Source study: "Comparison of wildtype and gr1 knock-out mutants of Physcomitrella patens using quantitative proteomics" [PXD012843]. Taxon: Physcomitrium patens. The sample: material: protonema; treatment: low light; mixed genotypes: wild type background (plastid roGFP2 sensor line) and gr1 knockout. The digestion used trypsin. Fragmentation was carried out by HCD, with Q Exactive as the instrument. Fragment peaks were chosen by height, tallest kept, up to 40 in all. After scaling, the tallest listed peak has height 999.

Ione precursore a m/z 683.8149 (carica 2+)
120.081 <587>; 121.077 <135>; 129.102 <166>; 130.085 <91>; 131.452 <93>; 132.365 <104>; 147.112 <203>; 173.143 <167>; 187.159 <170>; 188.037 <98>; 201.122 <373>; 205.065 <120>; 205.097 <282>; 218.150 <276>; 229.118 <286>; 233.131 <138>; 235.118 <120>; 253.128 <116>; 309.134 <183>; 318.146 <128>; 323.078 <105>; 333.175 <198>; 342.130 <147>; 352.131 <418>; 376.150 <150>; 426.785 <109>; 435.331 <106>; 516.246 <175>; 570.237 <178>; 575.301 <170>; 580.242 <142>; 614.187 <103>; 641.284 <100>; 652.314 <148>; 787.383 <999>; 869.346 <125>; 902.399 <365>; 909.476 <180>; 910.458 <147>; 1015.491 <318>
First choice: FGM[Oxidation]LDPDEIDAK
Probability: 99%
Theoretical neutral mass: 1365.6122 Da | Error: +2.2 ppm | Matched intensity: 66% | Backbone bonds with an ion: 7 of 11 | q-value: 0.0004 | Residues the ladder does not order: F1-G2, L4-D5, P6-D7, E8-I9
Assigned peaks: 120.081 (F immonium), 129.102 (y1-H2O), 130.085 (y1-NH3), 147.112 (y1), 201.122 (y2-NH3), 205.065 (int GM[Oxidation]), 205.097 (b2), 218.150 (y2), 229.118 (int LD), 318.146 (int GM[Oxidation]L), 333.175 (y3), 342.130 (int PDE), 352.131 (b3), 376.150 (int M[Oxidation]LD), 516.246 (b5-CH4SO), 570.237 (int PDEID), 575.301 (y5), 580.242 (b5), 787.383 (y7), 1015.491 (y9)